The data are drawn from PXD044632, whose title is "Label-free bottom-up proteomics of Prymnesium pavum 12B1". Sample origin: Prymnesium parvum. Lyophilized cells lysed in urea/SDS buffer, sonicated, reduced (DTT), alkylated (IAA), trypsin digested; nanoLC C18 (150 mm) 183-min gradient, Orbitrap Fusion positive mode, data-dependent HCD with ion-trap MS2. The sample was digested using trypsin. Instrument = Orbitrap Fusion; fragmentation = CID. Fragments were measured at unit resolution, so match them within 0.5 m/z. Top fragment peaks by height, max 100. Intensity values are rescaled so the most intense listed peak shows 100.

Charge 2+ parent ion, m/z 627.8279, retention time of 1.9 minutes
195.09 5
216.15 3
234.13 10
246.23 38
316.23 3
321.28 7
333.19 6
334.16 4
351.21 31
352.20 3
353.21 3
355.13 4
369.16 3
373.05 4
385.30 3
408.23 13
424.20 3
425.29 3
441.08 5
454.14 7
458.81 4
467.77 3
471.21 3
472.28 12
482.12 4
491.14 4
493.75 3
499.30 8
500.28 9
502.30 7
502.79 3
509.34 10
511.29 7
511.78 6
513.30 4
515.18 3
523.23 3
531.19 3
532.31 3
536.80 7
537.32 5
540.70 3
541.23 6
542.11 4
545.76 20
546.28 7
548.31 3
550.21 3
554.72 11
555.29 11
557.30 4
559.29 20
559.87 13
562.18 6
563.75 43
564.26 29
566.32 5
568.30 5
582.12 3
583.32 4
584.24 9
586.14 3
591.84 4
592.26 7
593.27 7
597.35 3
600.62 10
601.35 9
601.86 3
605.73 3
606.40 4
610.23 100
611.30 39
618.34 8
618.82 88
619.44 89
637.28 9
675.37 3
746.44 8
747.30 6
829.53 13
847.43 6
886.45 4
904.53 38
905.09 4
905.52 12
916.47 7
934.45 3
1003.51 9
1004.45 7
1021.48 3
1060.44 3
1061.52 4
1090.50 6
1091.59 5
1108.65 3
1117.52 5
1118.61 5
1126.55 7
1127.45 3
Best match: HGRPGIGATSSSK
Conf.: very high
Alternative assignments: none
Elemental formula: C51H87N19O18
Error: -5.1 ppm
Explained intensity: 33%
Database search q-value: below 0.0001
From protein: 40S ribosomal protein S15 (AB1Y20_017524, A0AB34JMX0)
Position in protein: 133-145
Taxon: Prymnesium parvum
Observed mass: 1253.641 Da
Matched peaks: 195.09 -> b2 | 216.15 -> y2-H2O | 234.13 -> y2 | 321.28 -> y3 | 333.19 -> b3-H2O | 351.21 -> b3 | 352.20 -> b3 iso1 | 408.23 -> y4 | 509.34 -> y5 | 554.72 -> b12²⁺ | 559.29 -> y12²⁺ | 601.35 -> b6-NH3 | 618.34 -> b6 | 618.82 -> prec-H2O²⁺ | 637.28 -> y7 | 675.37 -> b7 | 746.44 -> b8 | 829.53 -> b9-H2O | 847.43 -> b9 | 886.45 -> y10-H2O | 904.53 -> y10 | 916.47 -> b10-H2O | 934.45 -> b10 | 1003.51 -> b11-H2O | 1021.48 -> b11 | 1090.50 -> b12-H2O | 1108.65 -> b12